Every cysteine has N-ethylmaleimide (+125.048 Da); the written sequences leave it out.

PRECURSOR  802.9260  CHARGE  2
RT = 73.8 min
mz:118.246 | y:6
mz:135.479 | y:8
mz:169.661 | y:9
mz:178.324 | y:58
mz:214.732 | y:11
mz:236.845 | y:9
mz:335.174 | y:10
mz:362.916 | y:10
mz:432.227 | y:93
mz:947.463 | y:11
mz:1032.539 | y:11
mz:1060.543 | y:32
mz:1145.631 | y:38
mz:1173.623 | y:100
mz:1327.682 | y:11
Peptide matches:
1) RFGLEGAESLIPGMK: 90%
Molecular formula: C71H117N19O21S
Monoisotopic mass: 1603.8392 Da
Error: -1.1 ppm
Intensity explained: 73%
Bonds covered: 5 of 14
Stretches of unproven order: R1-S9, M14-K15
Assignments:
335.174,y3
432.227,y4
947.463,b9
1032.539,a10
1060.543,b10
1145.631,a11
1173.623,b11
1327.682,b13

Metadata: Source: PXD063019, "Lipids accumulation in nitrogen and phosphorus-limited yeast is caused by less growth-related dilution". Species in the dataset: Yarrowia lipolytica and Rhodotorula toruloides. Conditions of this sample: strain: IFO0880; material: cells; method: label-free data-dependent acquisition, Orbitrap Fusion Lumos. Peptides were generated by digestion with trypsin. Fragmentation was carried out by HCD.